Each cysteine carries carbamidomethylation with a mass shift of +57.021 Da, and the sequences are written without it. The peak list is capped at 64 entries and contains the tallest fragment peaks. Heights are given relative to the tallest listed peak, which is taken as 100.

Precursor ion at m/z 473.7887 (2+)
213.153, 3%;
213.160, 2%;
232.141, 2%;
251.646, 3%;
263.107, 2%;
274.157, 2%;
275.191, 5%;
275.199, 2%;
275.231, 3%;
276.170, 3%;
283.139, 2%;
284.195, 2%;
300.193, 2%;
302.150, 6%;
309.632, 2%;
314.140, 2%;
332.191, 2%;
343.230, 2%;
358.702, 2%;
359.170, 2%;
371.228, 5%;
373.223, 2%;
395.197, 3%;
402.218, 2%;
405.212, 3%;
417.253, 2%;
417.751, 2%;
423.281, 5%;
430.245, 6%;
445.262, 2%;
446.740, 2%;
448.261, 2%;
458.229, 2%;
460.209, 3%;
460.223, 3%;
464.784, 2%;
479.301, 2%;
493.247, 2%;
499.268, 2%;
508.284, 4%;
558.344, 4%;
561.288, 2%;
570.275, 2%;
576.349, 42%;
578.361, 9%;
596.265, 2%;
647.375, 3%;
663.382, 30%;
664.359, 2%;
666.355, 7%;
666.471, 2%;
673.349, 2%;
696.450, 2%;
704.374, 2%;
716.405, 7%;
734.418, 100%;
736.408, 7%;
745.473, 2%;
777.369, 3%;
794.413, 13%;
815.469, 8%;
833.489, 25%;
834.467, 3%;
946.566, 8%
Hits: {"IVASPGFKK": 0.99}
Modifications: none
Monoisotopic mass: 945.5648 Da
Bonds covered: 5 of 8
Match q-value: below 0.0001
Protein match: Aminoacyl-histidine dipeptidase (CCNA_03127, A0A0H3CE08)
Residues: 36-44
Organism: Caulobacter vibrioides
Observed mass: 945.563 Da
Order not shown by the fragments: G6-K9
Assigned peaks:
479.301 → y4
576.349 → y5
663.382 → y6
332.191 → y6^2+
734.418 → y7
833.489 → y8
417.253 → y8^2+
213.160 → b2
284.195 → b3
371.228 → b4
716.405 → y7-18
358.702 → y7-18^2+
815.469 → y8-18
464.784 → parent-18^2+
946.566 → parent
276.170 → FK internal
302.150 → PGF internal
430.245 → PGFK internal
Probably mixed in: GPQGTLYGR, charge 2, m/z 474.75; its peaks: y2 232.141, b3 283.139, y4 508.284, y6 666.355, y7 794.413

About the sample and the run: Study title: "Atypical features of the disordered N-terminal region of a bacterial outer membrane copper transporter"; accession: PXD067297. Material from Caulobacter vibrioides NA1000 was analysed. Recorded for this sample: strain: NA1000; medium: PYE. The digest was prepared with trypsin. MS/MS acquired on timsTOF Pro.